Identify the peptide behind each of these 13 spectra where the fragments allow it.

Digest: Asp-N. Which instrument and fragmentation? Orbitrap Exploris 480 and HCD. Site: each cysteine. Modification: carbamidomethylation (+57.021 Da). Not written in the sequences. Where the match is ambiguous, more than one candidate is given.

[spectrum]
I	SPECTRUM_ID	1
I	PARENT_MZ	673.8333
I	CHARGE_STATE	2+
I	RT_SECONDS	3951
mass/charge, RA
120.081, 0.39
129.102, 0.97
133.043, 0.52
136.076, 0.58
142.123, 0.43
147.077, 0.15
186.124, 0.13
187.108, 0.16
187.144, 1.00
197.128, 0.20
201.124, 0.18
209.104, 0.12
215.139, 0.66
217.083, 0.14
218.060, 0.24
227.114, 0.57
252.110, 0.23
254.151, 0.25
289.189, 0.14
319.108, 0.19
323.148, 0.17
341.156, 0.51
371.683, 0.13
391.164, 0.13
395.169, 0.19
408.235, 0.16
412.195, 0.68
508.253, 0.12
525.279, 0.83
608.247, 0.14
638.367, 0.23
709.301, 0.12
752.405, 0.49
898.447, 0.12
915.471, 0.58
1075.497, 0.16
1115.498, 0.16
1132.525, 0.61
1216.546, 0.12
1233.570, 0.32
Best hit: ITGCYNILANHA
Estimated confidence: 0.99
Formula: C58H91N17O18S
Backbone bonds with an ion: 10 of 11
Peaks accounted for: 227.114 y2 | 341.156 y3 | 412.195 y4 | 525.279 y5 | 638.367 y6 | 752.405 y7 | 915.471 y8 | 1075.497 y9 | 1132.525 y10 | 1233.570 y11 | 215.139 b2 | 709.301 b6 | 209.104 y2-H2O | 323.148 y3-H2O | 395.169 y4-NH3 | 508.253 y5-NH3 | 898.447 y8-NH3 | 1115.498 y10-NH3 | 1216.546 y11-NH3 | 197.128 b2-H2O | 254.151 b3-H2O | 187.144 a2 | 218.060 internal GC | 252.110 internal NH | 319.108 internal TGC | 133.043 immonium C(cam) | 136.076 immonium Y

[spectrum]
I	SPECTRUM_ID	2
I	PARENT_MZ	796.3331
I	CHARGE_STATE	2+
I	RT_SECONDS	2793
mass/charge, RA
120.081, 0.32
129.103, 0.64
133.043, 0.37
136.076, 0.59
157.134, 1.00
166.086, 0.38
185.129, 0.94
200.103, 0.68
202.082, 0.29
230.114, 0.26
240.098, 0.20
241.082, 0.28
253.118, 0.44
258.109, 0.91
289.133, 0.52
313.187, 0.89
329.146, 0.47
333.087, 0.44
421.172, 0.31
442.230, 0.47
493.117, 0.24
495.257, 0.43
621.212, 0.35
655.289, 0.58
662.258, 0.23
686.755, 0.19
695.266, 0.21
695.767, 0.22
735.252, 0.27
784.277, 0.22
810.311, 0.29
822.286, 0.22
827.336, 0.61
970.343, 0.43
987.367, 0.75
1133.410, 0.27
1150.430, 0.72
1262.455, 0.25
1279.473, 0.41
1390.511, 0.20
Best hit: LAQEYCGDCKNSF
Estimated confidence: 0.99
Formula: C66H98N18O24S2
Backbone bonds with an ion: 9 of 12
Peaks accounted for: 166.086 y1 | 253.118 y2 | 495.257 y4 | 655.289 y5 | 827.336 y7 | 987.367 y8 | 1150.430 y9 | 1279.473 y10 | 185.129 b2 | 313.187 b3 | 442.230 b4 | 810.311 y7-NH3 | 970.343 y8-NH3 | 1133.410 y9-NH3 | 1262.455 y10-NH3 | 1390.511 y11-NH3 | 695.266 y11-H2O 2+ | 157.134 a2 | 200.103 internal AQ | 202.082 internal NS | 230.114 internal QE-CO | 240.098 internal QE-H2O | 258.109 internal QE | 289.133 internal CK | 329.146 internal AQE | 333.087 internal CGD | 421.172 internal QEY | 493.117 internal CGDC | 120.081 immonium F | 133.043 immonium C(cam) | 136.076 immonium Y | 695.767 y11-H2O 2+ 13C

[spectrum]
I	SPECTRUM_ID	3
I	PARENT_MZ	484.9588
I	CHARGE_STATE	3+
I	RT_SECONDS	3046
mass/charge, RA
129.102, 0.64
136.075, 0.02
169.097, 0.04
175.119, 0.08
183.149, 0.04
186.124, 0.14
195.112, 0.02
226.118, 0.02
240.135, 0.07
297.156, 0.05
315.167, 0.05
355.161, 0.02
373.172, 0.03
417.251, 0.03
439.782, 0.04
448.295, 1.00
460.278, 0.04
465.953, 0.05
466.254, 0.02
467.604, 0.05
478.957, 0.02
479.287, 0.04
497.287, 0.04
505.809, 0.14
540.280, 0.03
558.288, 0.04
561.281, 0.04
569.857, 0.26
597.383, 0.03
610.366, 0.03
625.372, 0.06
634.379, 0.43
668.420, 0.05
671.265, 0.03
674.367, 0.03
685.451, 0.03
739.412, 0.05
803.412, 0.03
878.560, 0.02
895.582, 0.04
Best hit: GKEKDPLAALRVR
Estimated confidence: 0.99
Formula: C63H113N21O18
Backbone bonds with an ion: 7 of 12
Peaks accounted for: 175.119 y1 | 685.451 y6 | 895.582 y8 | 448.295 y8 2+ | 505.809 y9 2+ | 569.857 y10 2+ | 634.379 y11 2+ | 465.953 y12 3+ | 186.124 b2 | 315.167 b3 | 558.288 b5 | 597.383 y5-NH3 | 668.420 y6-NH3 | 878.560 y8-NH3 | 439.782 y8-NH3 2+ | 625.372 y11-H2O 2+ | 169.097 b2-NH3 | 297.156 b3-H2O | 540.280 b5-H2O | 478.957 precursor-H2O 3+ | 479.287 precursor-NH3 3+ | 355.161 internal EKD-H2O | 373.172 internal EKD

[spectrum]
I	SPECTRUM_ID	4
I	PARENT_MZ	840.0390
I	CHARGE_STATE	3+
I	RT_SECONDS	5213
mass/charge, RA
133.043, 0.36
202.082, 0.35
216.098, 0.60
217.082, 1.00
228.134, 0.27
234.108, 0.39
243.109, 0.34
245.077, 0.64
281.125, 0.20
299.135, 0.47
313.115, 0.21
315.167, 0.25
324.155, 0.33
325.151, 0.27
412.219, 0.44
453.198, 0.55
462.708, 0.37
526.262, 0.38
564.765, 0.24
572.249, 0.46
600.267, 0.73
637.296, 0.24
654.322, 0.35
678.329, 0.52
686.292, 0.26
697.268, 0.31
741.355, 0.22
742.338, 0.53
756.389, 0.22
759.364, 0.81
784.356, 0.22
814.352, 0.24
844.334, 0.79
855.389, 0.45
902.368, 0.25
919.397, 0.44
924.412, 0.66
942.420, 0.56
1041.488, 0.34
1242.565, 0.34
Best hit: DEPPEEFPSASVSNICPSNLNQS
Estimated confidence: 0.90
Formula: C105H160N28O42S
Backbone bonds with an ion: 6 of 22
Peaks accounted for: 234.108 y2 | 759.364 y7 | 919.397 y8 | 245.077 b2 | 697.268 b6 | 844.334 b7 | 216.098 y2-H2O | 741.355 y7-H2O | 742.338 y7-NH3 | 902.368 y8-NH3 | 217.082 a2 | 281.125 internal PSN-H2O | 299.135 internal PSN | 315.167 internal SNI | 324.155 internal EPP | 412.219 internal PSNL | 453.198 internal EPPE | 526.262 internal PSNLN | 600.267 internal PPEEF | 654.322 internal PSNLNQ | 133.043 immonium C(cam)

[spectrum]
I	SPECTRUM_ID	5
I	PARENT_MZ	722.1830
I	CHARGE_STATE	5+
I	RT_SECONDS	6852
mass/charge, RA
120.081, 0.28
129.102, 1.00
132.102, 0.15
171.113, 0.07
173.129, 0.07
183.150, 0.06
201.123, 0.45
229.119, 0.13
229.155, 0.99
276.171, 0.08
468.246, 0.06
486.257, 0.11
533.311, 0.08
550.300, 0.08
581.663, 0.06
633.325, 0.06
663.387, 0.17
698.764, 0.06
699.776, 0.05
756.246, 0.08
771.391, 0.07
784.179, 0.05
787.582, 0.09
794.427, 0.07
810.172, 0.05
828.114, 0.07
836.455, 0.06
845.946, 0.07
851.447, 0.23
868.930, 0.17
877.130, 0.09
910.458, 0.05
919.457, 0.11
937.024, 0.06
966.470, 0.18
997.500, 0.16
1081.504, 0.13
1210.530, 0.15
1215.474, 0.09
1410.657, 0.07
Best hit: DIKEFKSMFIVFKGVTPTKTVEDN(+0.98)GMLRFEV
Estimated confidence: 0.90
Formula: C165H260N38O48S2
Backbone bonds with an ion: 14 of 30
Peaks accounted for: 550.300 y4 | 663.387 y5 | 794.427 y6 | 851.447 y7 | 966.470 y8 | 1081.504 y9 | 1210.530 y10 | 1410.657 y12 | 868.930 y15 2+ | 919.457 y16 2+ | 997.500 y18 2+ | 229.119 b2 | 486.257 b4 | 633.325 b5 | 910.458 y16-H2O 2+ | 468.246 b4-H2O | 201.123 a2 | 276.171 internal FK | 533.311 internal KEFK | 120.081 immonium F

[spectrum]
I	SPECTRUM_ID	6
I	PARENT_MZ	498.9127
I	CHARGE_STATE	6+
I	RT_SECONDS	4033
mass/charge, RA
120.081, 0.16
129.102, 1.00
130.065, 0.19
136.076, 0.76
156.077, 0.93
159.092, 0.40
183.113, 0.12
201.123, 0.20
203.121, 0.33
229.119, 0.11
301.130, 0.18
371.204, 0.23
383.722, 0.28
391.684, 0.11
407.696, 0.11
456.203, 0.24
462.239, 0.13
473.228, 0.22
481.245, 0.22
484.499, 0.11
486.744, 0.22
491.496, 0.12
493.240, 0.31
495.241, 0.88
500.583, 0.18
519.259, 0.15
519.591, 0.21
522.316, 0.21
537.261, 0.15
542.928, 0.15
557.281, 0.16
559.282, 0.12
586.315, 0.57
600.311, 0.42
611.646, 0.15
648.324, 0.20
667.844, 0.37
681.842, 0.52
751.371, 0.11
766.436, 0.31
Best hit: DSNSRRATTPLYHGFKEVEENWSKH
Estimated confidence: 0.90
Formula: C130H194N40O42
Backbone bonds with an ion: 8 of 24
Peaks accounted for: 156.077 y1 | 371.204 y3 | 557.281 y4 | 542.928 y13 3+ | 495.241 b9 2+ | 600.311 b11 2+ | 681.842 b12 2+ | 500.583 b13 3+ | 519.591 b14 3+ | 391.684 y6-H2O 2+ | 456.203 y7-H2O 2+ | 201.123 internal EV-CO | 229.119 internal EV | 301.130 internal YH | 120.081 immonium F | 136.076 immonium Y | 159.092 immonium W

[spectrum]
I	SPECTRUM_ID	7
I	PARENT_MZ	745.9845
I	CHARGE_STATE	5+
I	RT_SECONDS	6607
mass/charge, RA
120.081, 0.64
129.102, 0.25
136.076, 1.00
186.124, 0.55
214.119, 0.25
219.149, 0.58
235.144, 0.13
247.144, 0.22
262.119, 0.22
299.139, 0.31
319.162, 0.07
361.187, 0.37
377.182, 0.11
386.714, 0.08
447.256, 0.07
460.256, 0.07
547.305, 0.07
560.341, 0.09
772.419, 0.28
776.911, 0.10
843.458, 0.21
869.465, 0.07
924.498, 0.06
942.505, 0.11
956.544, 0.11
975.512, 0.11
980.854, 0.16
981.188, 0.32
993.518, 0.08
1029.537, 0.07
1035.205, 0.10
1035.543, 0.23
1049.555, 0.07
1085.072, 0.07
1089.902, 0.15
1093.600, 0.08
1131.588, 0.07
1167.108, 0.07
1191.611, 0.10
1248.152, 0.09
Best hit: VFNVYYN(+0.98)GYYVEKKFSKEFLIHIAPDLKNSV
Estimated confidence: 0.65
Alternatives: VFNVYYNGYYVEKKFSKEFLIHIAPDLKNSV selected as M+1 (confidence 0.05)
The extra dalton could be deamidation or an isotope peak.
Peaks accounted for (best match): 319.162 y3 | 447.256 y4 | 560.341 y5 | 772.419 y7 | 386.714 y7 2+ | 843.458 y8 | 956.544 y9 | 1093.600 y10 | 547.305 y10 2+ | 942.505 y24 3+ | 980.854 y25 3+ | 1035.205 y26 3+ | 247.144 b2 | 361.187 b3 | 460.256 b4 | 219.149 a2 | 186.124 internal NV-CO | 214.119 internal NV | 262.119 internal FN | 377.182 internal NVY | 120.081 immonium F | 136.076 immonium Y | 981.188 y25 3+ 13C | 1035.543 y26 3+ 13C

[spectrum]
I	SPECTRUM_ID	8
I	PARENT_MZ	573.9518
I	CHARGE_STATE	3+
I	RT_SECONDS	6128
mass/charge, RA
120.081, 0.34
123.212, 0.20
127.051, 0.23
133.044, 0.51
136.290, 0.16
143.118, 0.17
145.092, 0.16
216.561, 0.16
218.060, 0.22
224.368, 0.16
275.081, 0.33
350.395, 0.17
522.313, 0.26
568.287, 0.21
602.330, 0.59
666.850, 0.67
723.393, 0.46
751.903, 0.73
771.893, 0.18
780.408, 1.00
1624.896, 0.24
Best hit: CGGLECMLNRLAGIR
Estimated confidence: 0.90
Formula: C69H122N24O21S3
Backbone bonds with an ion: 6 of 14
Peaks accounted for: 522.313 y9 2+ | 602.330 y10 2+ | 666.850 y11 2+ | 723.393 y12 2+ | 751.903 y13 2+ | 780.408 y14 2+ | 218.060 b2 | 275.081 b3 | 771.893 y14-NH3 2+ | 133.044 a1 | 568.287 precursor-NH3 3+

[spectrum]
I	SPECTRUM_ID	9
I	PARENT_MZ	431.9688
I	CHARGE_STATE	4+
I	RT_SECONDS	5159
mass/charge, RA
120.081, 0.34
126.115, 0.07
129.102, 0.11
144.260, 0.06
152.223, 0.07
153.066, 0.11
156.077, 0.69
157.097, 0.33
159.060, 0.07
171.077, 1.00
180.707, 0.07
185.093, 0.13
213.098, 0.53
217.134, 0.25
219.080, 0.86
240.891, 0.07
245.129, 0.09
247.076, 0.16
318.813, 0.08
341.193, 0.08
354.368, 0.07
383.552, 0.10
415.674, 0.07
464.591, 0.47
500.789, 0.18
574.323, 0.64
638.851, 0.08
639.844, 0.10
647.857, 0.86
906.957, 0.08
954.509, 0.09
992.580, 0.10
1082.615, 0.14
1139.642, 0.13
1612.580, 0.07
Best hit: DMSPFFLRQYVKGH
Estimated confidence: 0.99
Formula: C80H117N21O20S
Backbone bonds with an ion: 8 of 13
Peaks accounted for: 156.077 y1 | 213.098 y2 | 341.193 y3 | 500.789 y8 2+ | 574.323 y9 2+ | 647.857 y10 2+ | 464.591 y11 3+ | 247.076 b2 | 219.080 a2 | 157.097 internal SP-CO | 185.093 internal SP | 217.134 internal PF-CO | 245.129 internal PF | 120.081 immonium F

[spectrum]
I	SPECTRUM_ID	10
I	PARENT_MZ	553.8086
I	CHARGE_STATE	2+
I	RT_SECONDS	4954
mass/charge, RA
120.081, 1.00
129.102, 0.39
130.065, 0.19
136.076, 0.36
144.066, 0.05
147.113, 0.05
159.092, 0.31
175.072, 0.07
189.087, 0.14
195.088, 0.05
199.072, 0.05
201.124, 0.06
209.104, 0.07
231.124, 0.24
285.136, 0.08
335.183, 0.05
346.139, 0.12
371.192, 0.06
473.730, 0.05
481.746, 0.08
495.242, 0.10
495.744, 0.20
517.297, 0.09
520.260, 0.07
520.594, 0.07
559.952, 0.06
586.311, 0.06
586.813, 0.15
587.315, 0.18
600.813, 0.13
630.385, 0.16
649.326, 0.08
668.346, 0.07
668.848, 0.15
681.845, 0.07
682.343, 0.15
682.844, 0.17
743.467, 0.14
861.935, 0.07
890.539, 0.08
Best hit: DTFLIQEIK
Estimated confidence: 0.99
Formula: C51H83N11O16
Backbone bonds with an ion: 5 of 8
Peaks accounted for: 147.113 y1 | 517.297 y4 | 630.385 y5 | 743.467 y6 | 890.539 y7 | 129.102 y1-H2O | 199.072 b2-H2O | 346.139 b3-H2O | 189.087 a2 | 371.192 internal IQE | 120.081 immonium F

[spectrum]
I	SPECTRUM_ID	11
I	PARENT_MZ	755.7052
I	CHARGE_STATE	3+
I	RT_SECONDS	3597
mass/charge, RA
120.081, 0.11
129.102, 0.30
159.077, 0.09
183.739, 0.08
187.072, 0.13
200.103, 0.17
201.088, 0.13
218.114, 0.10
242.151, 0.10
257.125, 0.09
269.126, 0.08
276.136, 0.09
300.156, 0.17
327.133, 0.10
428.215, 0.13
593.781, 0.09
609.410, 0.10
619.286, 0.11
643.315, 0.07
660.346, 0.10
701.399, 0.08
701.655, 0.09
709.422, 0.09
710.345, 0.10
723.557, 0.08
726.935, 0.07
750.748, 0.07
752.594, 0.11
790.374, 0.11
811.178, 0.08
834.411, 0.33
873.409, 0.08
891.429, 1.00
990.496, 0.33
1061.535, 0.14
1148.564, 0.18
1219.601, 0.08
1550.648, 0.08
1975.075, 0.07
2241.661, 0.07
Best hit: DAIQTNFQQASAVGSSSRAQQA
Estimated confidence: 0.90
Formula: C92H149N31O36
Backbone bonds with an ion: 12 of 21
Peaks accounted for: 218.114 y2 | 660.346 y6 | 834.411 y8 | 891.429 y9 | 990.496 y10 | 1061.535 y11 | 1148.564 y12 | 1219.601 y13 | 187.072 b2 | 300.156 b3 | 428.215 b4 | 790.374 b7 | 200.103 y2-H2O | 201.088 y2-NH3 | 159.077 a2 | 242.151 internal IQ | 257.125 internal QQ | 276.136 internal FQ | 120.081 immonium F

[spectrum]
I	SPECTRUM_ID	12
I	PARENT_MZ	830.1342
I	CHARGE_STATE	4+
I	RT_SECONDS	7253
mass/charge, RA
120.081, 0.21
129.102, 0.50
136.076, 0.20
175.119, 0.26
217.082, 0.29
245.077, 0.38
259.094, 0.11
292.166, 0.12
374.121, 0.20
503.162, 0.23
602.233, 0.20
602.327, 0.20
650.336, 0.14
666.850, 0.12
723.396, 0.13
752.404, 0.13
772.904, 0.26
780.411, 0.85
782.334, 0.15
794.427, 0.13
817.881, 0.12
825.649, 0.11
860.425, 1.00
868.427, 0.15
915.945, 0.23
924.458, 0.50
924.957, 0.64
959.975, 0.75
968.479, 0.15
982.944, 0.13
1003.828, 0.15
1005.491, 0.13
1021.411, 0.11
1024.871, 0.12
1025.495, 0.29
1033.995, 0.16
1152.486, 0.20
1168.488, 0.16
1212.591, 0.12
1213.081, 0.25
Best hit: DEEEVYKM(+15.99)AGVMAQCGGLECMLNRLAGIR selected as M+1
Estimated confidence: 0.95
Alternatives: DEEEVYKMAGVM(+15.99)AQCGGLECMLNRLAGIR selected as M+1 (confidence 0.05)
The peaks do not settle the modification site.
Formula: C136H226N40O46S5
Backbone bonds with an ion: 15 of 28
Peaks accounted for (best match): 175.119 y1 | 602.327 y10 2+ | 666.850 y11 2+ | 723.396 y12 2+ | 780.411 y14 2+ | 860.425 y15 2+ | 924.458 y16 2+ | 959.975 y17 2+ | 1025.495 y18 2+ | 1212.591 y22 2+ | 245.077 b2 | 374.121 b3 | 503.162 b4 | 602.233 b5 | 1168.488 b10 | 915.945 y16-NH3 2+ | 217.082 a2 | 259.094 internal EE | 292.166 internal YK | 136.076 immonium Y | 924.957 y16 2+ 13C

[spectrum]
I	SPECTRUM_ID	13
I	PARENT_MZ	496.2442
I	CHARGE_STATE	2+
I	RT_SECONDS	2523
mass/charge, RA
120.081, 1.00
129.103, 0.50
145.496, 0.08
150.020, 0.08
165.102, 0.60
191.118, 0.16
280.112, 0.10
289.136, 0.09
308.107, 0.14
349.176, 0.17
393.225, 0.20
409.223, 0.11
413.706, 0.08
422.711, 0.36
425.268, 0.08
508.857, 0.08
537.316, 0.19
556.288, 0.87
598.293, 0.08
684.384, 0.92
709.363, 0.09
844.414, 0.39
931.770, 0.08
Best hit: FCKYARF
Estimated confidence: 0.99
Formula: C47H66N12O10S
Backbone bonds with an ion: 5 of 6
Peaks accounted for: 393.225 y3 | 556.288 y4 | 684.384 y5 | 844.414 y6 | 422.711 y6 2+ | 308.107 b2 | 413.706 b6 2+ | 280.112 a2 | 289.136 internal CK | 120.081 immonium F